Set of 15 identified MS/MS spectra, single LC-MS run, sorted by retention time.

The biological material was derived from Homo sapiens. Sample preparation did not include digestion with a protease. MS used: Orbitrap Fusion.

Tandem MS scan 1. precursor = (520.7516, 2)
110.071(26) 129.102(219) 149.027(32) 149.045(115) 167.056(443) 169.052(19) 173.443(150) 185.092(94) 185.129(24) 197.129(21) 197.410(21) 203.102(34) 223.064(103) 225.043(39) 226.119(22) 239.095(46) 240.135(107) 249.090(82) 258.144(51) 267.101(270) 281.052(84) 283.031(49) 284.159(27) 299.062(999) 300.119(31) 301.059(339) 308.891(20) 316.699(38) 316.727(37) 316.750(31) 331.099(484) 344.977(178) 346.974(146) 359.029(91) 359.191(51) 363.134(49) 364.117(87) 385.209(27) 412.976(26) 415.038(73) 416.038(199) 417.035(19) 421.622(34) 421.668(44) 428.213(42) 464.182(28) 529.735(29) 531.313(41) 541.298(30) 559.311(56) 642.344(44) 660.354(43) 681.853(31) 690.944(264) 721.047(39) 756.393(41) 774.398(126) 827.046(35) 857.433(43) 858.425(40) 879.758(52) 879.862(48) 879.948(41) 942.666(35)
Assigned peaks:
mz,ion
267.101,y2+ +TM(ox)
258.144,b2+ +KE
359.191,b3+ +T
559.311,b5+ +SL
660.354,b6+ +T
774.398,b7+ +N
203.102,y2-CH4SO+
249.090,y2-H2O+
363.134,y3-H2O+
364.117,y3-NH3+
464.182,y4-H2O+
240.135,b2-H2O+
428.213,b4-H2O+
541.298,b5-H2O+
642.344,b6-H2O+
756.393,b7-H2O+
857.433,b8-H2O+
858.425,b8-NH3+
531.313,a5+
Putative peptide: KETSLTNTM(ox)
Reliability: 0.99
Error: +2.9 ppm
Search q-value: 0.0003
Order not shown by the fragments: K1-E2, S4-L5, T8-M9

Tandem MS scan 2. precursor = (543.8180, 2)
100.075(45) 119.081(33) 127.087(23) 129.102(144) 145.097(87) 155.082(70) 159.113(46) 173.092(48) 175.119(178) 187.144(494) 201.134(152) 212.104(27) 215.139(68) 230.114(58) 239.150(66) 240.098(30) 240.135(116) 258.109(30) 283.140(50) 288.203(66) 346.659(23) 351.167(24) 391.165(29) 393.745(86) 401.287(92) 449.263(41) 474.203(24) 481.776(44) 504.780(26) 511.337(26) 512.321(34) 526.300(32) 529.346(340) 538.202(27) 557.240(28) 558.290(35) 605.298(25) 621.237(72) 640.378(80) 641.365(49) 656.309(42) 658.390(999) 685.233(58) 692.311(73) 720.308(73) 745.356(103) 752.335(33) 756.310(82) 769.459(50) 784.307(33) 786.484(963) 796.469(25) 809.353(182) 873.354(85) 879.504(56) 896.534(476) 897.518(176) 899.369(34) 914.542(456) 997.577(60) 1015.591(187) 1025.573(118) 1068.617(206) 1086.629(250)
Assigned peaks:
mz,ion
175.119,y1+ +R
288.203,y2+ +L
401.287,y3+ +L
529.346,y4+ +Q
658.390,y5+ +E
786.484,y6+ +K
393.745,y6++
914.542,y7+ +Q
1015.591,y8+ +T
173.092,b2+ +AT
558.290,b5+ +QKE
511.337,y4-H2O+
512.321,y4-NH3+
640.378,y5-H2O+
641.365,y5-NH3+
769.459,y6-NH3+
896.534,y7-H2O+
897.518,y7-NH3+
449.263,y7-NH3++
997.577,y8-H2O+
155.082,b2-H2O+
283.140,b3-H2O+
145.097,a2+
1086.629,precursor+
212.104,int. TQ-H2O
230.114,int. TQ
240.098,int. EQ-H2O
258.109,int. EQ
Putative peptide: ATQKEQLLR
Reliability: 0.99
Error: +2.0 ppm
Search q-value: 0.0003
Order not shown by the fragments: none

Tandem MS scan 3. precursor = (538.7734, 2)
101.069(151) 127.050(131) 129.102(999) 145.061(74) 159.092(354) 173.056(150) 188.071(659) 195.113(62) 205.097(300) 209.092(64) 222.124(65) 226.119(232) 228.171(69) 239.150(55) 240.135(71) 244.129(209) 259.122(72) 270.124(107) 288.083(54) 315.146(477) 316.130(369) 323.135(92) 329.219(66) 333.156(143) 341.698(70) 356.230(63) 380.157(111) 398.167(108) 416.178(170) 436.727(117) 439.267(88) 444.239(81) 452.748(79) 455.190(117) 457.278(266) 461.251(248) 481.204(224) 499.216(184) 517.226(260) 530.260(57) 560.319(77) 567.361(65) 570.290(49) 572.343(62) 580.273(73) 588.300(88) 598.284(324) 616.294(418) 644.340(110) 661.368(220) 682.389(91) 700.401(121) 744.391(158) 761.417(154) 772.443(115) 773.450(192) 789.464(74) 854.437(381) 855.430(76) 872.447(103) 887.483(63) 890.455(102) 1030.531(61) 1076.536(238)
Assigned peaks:
mz,ion
205.097,y1+ +W
333.156,y2+ +Q
461.251,y3+ +K
560.319,y4+ +V
661.368,y5+ +T
789.464,y6+ +K
452.748,y7++ +D
173.056,b2+ +GD
288.083,b3+ +D
416.178,b4+ +K
517.226,b5+ +T
616.294,b6+ +V
744.391,b7+ +K
872.447,b8+ +Q
436.727,b8++
315.146,y2-H2O+
316.130,y2-NH3+
644.340,y5-NH3+
772.443,y6-NH3+
444.239,y7-NH3++
398.167,b4-H2O+
499.216,b5-H2O+
598.284,b6-H2O+
854.437,b8-H2O+
145.061,a2+
588.300,a6+
530.260,precursor-NH3++
1076.536,precursor+
228.171,int. VK
244.129,int. DK
329.219,int. KTV
356.230,int. VKQ
457.278,int. TVKQ
159.092,imm(W)
Putative peptide: GDDKTVKQW
Reliability: 0.99
Error: +2.2 ppm
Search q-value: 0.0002
Order not shown by the fragments: G1-D2

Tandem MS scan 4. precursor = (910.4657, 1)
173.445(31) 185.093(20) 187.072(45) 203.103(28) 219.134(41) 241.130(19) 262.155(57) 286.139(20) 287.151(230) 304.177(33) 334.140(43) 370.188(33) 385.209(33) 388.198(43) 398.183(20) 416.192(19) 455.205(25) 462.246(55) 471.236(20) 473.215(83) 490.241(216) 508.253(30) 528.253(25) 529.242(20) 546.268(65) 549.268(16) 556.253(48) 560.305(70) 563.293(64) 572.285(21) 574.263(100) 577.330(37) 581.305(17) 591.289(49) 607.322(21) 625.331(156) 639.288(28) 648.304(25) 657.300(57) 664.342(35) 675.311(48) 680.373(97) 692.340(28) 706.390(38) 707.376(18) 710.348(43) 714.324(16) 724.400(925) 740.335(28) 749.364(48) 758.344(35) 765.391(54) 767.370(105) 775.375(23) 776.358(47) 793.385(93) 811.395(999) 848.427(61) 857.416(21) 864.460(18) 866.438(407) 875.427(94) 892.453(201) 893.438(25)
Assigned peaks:
mz,ion
219.134,y2+ +TV
577.330,y5+ +RTT
724.400,y6+ +F
187.072,b2+ +GE
334.140,b3+ +F
490.241,b4+ +R
591.289,b5+ +T
692.340,b6+ +T
793.385,b7+ +T
560.305,y5-NH3+
706.390,y6-H2O+
707.376,y6-NH3+
473.215,b4-NH3+
574.263,b5-NH3+
675.311,b6-NH3+
775.375,b7-H2O+
776.358,b7-NH3+
462.246,a4+
563.293,a5+
664.342,a6+
765.391,a7+
892.453,precursor-H2O+
893.438,precursor-NH3+
Putative peptide: GEFRTTTV
Reliability: 0.99
Error: +3.1 ppm
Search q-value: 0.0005
Order not shown by the fragments: G1-E2

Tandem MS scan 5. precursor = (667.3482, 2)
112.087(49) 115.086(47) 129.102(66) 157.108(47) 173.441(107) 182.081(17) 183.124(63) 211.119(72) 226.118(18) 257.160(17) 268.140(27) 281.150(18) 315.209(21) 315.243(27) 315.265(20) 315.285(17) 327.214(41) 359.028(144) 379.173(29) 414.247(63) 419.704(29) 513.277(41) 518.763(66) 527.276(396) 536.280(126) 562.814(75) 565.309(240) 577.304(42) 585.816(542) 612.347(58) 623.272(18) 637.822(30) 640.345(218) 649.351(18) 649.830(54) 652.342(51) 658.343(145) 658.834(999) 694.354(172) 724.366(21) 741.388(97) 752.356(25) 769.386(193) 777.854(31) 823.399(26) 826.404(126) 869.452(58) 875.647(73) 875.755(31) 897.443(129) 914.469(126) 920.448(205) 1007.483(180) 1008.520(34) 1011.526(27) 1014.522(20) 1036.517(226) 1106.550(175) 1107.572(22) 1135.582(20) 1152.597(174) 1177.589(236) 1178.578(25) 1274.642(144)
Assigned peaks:
mz,ion
182.081,y1+ +Y
281.150,y2+ +V
565.309,y5+ +GAR
694.354,y6+ +E
823.399,y7+ +E
920.448,y8+ +P
1007.483,y9+ +S
1106.550,y10+ +V
1177.589,y11+ +A
327.214,b3+ +RAV
414.247,b4+ +S
640.345,b6+ +PE
769.386,b7+ +E
826.404,b8+ +G
897.443,b9+ +A
527.276,b10++ +R
211.119,b2-NH3+
752.356,b7-NH3+
1036.517,b10-NH3+
518.763,b10-NH3++
1135.582,b11-NH3+
612.347,a6+
741.388,a7+
869.452,a9+
658.343,precursor-H2O++
658.834,precursor-NH3++
112.087,imm(R-NH3)
Putative peptide: RAVSPEEGARVY
Reliability: 0.99
Error: +2.4 ppm
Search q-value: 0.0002
Order not shown by the fragments: none

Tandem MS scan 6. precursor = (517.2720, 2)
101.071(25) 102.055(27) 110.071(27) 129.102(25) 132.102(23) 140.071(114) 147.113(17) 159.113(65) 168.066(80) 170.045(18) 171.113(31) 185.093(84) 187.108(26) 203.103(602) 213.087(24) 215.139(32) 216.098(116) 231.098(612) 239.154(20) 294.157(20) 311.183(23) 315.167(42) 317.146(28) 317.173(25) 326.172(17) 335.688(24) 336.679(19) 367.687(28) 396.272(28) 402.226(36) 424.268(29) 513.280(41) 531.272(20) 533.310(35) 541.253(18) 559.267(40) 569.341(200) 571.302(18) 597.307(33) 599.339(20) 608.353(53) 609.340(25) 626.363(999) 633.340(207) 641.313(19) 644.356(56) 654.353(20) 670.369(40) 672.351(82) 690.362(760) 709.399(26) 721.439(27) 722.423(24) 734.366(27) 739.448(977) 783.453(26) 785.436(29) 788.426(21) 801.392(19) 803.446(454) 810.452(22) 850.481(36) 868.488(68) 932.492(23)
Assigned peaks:
mz,ion
132.102,y1+ +L
633.340,y5+
317.173,y5++
690.362,y6+ +G
803.446,y7+ +I
402.226,y7++
932.492,y8+ +E
231.098,b2+ +TE
654.353,b6+
801.392,b7+ +M(ox)
215.139,y2-H2O+
569.341,y5-CH4SO+
672.351,y6-H2O+
336.679,y6-H2O++
739.448,y7-CH4SO+
785.436,y7-H2O+
868.488,y8-CH4SO+
213.087,b2-H2O+
326.172,b3-H2O+
203.103,a2+
626.363,a6+
171.113,int. IG
311.183,int. GPR
424.268,int. IGPR
102.055,imm(E)
Putative peptide: TEIGPRM(ox)TL
Reliability: 0.99
Error: +2.0 ppm
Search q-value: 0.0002
Order not shown by the fragments: P5-R6

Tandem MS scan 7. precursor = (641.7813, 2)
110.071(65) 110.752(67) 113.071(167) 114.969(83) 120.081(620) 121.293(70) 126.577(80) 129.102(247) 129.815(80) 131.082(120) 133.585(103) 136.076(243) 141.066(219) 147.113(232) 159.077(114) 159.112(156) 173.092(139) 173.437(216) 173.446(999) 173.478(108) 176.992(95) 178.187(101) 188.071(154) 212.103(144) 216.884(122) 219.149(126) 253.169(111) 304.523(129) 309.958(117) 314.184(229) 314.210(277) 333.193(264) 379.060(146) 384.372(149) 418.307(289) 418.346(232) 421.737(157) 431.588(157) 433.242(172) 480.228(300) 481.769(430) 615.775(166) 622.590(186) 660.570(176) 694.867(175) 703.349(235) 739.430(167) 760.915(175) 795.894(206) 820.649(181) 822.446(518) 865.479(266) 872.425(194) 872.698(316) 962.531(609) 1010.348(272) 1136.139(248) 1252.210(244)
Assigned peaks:
mz,ion
147.113,y1+ +K
333.193,y2+ +W
480.228,y3+ +M(ox)
159.077,b2+ +GT
129.102,y1-H2O+
141.066,b2-H2O+
212.103,b3-H2O+
131.082,a2+
Putative peptide: GTADGNTWM(ox)WK
Reliability: 0.90
Error: +2.5 ppm
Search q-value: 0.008
Order not shown by the fragments: G1-T2, A3-W8

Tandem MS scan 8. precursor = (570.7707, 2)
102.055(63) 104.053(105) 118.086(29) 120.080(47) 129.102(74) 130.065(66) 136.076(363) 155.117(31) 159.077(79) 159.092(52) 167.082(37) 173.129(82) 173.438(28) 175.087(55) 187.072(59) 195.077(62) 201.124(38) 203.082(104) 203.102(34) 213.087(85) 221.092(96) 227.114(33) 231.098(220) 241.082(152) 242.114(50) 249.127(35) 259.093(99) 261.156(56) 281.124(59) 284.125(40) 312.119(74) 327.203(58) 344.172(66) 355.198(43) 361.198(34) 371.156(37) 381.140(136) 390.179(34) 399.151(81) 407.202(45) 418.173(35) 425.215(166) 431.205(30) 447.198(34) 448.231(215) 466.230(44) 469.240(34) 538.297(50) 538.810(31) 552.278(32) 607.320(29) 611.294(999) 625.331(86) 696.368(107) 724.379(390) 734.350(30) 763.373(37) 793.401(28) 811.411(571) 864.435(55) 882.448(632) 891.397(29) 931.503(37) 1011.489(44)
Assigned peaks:
mz,ion
361.198,y2+ +RW
448.231,y3+ +S
611.294,y4+ +Y
724.379,y5+ +I
811.411,y6+ +S
882.448,y7+ +A
1011.489,y8+ +E
259.093,b2+ +EE
344.172,y2-NH3+
431.205,y3-NH3+
793.401,y6-H2O+
864.435,y7-H2O+
241.082,b2-H2O+
312.119,b3-H2O+
399.151,b4-H2O+
102.055,a1+
231.098,a2+
159.077,int. AS
173.129,int. SI-CO
201.124,int. SI
407.202,int. YSR
136.076,imm(Y)
159.092,imm(W)
Putative peptide: EEASIYSRW
Reliability: 0.99
Error: +1.8 ppm
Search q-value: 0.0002
Order not shown by the fragments: R8-W9

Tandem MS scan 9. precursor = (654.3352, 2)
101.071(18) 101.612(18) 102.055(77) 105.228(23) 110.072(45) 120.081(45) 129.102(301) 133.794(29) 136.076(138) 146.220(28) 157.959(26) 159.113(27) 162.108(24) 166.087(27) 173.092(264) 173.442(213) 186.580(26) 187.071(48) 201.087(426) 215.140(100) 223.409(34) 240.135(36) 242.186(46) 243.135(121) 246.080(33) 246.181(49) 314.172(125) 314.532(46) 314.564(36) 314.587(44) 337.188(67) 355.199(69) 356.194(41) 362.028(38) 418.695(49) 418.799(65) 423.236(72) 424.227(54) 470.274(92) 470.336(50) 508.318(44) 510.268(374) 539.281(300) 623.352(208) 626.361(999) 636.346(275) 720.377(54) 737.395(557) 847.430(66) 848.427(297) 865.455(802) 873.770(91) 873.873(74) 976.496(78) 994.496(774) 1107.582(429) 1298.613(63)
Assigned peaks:
mz,ion
166.087,y1+ +F
423.236,y3+ +RT
510.268,y4+ +S
623.352,y5+ +L
737.395,y6+ +N
865.455,y7+ +Q
994.496,y8+ +E
1107.582,y9+ +L
201.087,b2+ +AE
314.172,b3+ +L
848.427,y7-NH3+
424.227,y7-H2O++
173.092,a2+
215.140,int. EL-CO
243.135,int. EL
356.194,int. QNL
101.071,imm(Q)
102.055,imm(E)
120.081,imm(F)
Putative peptide: AELEQNLSRTF
Reliability: 0.99
Error: +3.1 ppm
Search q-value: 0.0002
Order not shown by the fragments: A1-E2, R9-T10

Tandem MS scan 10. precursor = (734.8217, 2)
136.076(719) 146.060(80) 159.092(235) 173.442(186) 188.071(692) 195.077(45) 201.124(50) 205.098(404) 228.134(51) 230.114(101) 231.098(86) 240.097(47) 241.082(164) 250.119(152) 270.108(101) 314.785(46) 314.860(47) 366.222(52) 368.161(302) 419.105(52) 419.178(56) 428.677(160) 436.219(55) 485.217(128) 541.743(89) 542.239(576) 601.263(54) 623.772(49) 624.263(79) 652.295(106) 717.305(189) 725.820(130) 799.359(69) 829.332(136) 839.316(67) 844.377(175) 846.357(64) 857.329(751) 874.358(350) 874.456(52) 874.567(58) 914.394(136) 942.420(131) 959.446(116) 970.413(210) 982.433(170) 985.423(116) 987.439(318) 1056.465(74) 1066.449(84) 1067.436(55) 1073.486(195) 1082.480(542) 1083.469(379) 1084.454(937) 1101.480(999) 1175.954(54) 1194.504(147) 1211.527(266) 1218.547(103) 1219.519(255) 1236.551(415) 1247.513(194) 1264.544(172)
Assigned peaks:
mz,ion
205.098,y1+ +W
368.161,y2+ +Y
1211.527,y9+
874.358,b7+
987.439,b8+ +L
1101.480,b9+ +N
1264.544,b10+ +Y
1194.504,y9-NH3+
240.097,b2-H2O+
241.082,b2-NH3+
857.329,b7-NH3+
428.677,b7-H2O++
970.413,b8-NH3+
485.217,b8-H2O++
1083.469,b9-H2O+
1084.454,b9-NH3+
542.239,b9-H2O++
1247.513,b10-NH3+
623.772,b10-H2O++
624.263,b10-NH3++
230.114,a2+
846.357,a7+
959.446,a8+
1073.486,a9+
1236.551,a10+
725.820,precursor-H2O++
228.134,int. LN
136.076,imm(Y)
159.092,imm(W)
Putative peptide: QESDREELNYW
Reliability: 0.99
Error: +1.5 ppm
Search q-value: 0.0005
Order not shown by the fragments: Q1-E2, S3-E7

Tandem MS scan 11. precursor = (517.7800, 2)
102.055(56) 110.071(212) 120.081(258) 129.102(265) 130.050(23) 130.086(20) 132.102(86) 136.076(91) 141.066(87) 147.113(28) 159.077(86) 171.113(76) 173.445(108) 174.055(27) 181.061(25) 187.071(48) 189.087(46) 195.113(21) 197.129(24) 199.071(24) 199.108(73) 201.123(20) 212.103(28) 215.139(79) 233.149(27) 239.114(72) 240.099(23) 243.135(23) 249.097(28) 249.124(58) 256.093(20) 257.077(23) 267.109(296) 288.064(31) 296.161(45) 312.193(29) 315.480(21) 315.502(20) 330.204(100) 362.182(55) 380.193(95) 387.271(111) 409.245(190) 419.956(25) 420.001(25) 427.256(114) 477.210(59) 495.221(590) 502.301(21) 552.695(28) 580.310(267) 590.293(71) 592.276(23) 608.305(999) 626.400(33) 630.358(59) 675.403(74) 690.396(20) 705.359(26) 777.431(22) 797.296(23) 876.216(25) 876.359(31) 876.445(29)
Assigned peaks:
mz,ion
132.102,y1+ +I
233.149,y2+ +T
330.204,y3+ +P
427.256,y4+ +P
267.109,b2+ +HE
380.193,b3+ +I
495.221,b4+ +D
608.305,b5+ +L
705.359,b6+ +P
215.139,y2-H2O+
312.193,y3-H2O+
409.245,y4-H2O+
249.097,b2-H2O+
362.182,b3-H2O+
477.210,b4-H2O+
590.293,b5-H2O+
239.114,a2+
580.310,a5+
171.113,int. PT-CO
195.113,int. PP
199.108,int. PT
243.135,int. EI
296.161,int. PPT
102.055,imm(E)
110.071,imm(H)
Putative peptide: HEIDLPPTI
Reliability: 0.99
Error: +1.0 ppm
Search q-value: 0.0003
Order not shown by the fragments: H1-E2

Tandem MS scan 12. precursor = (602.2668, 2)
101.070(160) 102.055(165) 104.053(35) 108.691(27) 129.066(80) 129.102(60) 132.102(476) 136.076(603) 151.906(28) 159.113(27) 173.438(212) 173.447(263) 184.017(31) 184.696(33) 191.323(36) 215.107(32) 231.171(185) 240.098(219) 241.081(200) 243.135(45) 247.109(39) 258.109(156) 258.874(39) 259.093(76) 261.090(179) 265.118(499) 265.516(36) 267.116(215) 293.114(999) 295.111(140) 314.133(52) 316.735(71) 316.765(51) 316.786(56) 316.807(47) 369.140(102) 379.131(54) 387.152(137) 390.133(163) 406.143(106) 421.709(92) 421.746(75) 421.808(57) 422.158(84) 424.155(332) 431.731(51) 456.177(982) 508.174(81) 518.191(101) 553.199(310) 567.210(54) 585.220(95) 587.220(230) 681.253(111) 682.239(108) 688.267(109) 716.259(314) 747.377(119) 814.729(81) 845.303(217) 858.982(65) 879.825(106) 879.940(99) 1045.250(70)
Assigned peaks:
mz,ion
132.102,y1+ +I
231.171,y2+ +V
293.114,b2+ +YE
456.177,b3+ +Y
587.220,b4+ +M
716.259,b5+ +E
845.303,b6+ +E
265.118,a2+
688.267,a5+
240.098,int. EQ-H2O
241.081,int. EE-H2O
258.109,int. EQ
259.093,int. EE
261.090,int. ME
267.116,int. YM-CO
295.111,int. YM
369.140,int. EEQ-H2O
387.152,int. EEQ
390.133,int. MEE
406.143,int. EYM-H2O
424.155,int. EYM
518.191,int. MEEQ
553.199,int. EYME
101.070,imm(Q)
102.055,imm(E)
104.053,imm(M)
136.076,imm(Y)
Putative peptide: YEYMEEQVI
Reliability: 0.99
Error: +2.1 ppm
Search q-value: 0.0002
Order not shown by the fragments: Y1-E2

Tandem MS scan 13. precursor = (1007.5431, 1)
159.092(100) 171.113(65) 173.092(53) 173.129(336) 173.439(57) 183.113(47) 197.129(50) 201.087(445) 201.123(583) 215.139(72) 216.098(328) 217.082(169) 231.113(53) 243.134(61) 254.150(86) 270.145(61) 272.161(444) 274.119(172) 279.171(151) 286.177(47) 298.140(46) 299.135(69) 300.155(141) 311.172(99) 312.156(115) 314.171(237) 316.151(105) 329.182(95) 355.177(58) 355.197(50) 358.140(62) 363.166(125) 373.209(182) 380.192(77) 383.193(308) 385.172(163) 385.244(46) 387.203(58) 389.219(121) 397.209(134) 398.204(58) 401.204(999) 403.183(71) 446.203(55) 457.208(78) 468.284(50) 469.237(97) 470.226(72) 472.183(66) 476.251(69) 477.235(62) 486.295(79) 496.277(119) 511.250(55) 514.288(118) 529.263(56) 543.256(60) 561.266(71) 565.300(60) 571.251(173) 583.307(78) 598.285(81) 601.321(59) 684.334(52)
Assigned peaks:
mz,ion
279.171,y2+ +FL
201.123,b2+ +TV
272.161,b3+ +A
401.204,b4+ +E
514.288,b5+ +I
601.321,b6+ +S
389.219,y3-H2O+
476.251,y4-H2O+
477.235,y4-NH3+
383.193,b4-H2O+
496.277,b5-H2O+
583.307,b6-H2O+
173.129,a2+
373.209,a4+
486.295,a5+
300.155,int. VAE
311.172,int. ISQ-H2O
314.171,int. AEI
329.182,int. ISQ
363.166,int. SQF
Putative peptide: TVAEISQFL
Reliability: 0.99
Error: +2.3 ppm
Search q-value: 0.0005
Order not shown by the fragments: T1-V2, F8-L9

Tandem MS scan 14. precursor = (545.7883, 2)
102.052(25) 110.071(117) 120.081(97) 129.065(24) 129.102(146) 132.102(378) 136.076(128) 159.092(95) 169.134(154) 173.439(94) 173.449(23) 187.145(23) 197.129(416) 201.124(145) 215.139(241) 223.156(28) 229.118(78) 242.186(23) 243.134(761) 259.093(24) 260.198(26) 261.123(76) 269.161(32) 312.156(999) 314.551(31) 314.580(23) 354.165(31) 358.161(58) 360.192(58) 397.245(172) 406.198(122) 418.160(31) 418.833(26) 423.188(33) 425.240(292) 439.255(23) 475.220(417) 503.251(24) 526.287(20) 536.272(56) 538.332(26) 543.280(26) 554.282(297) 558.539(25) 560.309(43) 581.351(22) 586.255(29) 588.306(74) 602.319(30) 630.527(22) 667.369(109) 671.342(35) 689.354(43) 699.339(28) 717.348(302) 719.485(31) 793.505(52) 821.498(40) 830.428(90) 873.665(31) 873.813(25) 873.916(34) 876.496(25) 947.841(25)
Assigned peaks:
mz,ion
132.102,y1+ +I
243.134,b2+ +IE
406.198,b3+ +Y
503.251,b4+ +P
602.319,b5+ +V
717.348,b6+ +D
830.428,b7+ +L
667.369,y6-H2O+
699.339,b6-H2O+
215.139,a2+
689.354,a6+
312.156,int. PVD
358.161,int. DLE
360.192,int. YPV
425.240,int. PVDL
475.220,int. YPVD
554.282,int. PVDLE
136.076,imm(Y)
Putative peptide: IEYPVDLEI
Reliability: 0.99
Error: +2.4 ppm
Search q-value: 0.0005
Order not shown by the fragments: I1-E2

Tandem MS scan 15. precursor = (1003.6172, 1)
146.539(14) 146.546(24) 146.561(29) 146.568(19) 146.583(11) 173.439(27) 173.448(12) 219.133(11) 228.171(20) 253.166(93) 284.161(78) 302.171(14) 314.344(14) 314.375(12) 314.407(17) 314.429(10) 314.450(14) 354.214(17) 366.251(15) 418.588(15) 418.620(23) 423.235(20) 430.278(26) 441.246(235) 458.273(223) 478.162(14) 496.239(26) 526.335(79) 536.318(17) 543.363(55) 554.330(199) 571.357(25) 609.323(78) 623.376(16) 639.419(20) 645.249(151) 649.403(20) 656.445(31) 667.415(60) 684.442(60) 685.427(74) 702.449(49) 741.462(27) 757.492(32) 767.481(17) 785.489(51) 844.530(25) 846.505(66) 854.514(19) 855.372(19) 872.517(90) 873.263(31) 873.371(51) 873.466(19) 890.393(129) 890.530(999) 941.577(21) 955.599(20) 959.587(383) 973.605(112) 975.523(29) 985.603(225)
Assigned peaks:
mz,ion
219.133,y2+ +SL
702.449,y6+
302.171,b3+ +STI
458.273,b4+ +R
571.357,b5+ +L
684.442,b6+ +L
785.489,b7+ +T
872.517,b8+ +S
685.427,y6-NH3+
441.246,b4-NH3+
554.330,b5-NH3+
667.415,b6-NH3+
767.481,b7-H2O+
854.514,b8-H2O+
430.278,a4+
543.363,a5+
656.445,a6+
757.492,a7+
844.530,a8+
985.603,precursor-H2O+
Putative peptide: STIRLLTSL
Reliability: 0.99
Error: +2.6 ppm
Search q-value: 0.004
Order not shown by the fragments: S1-I3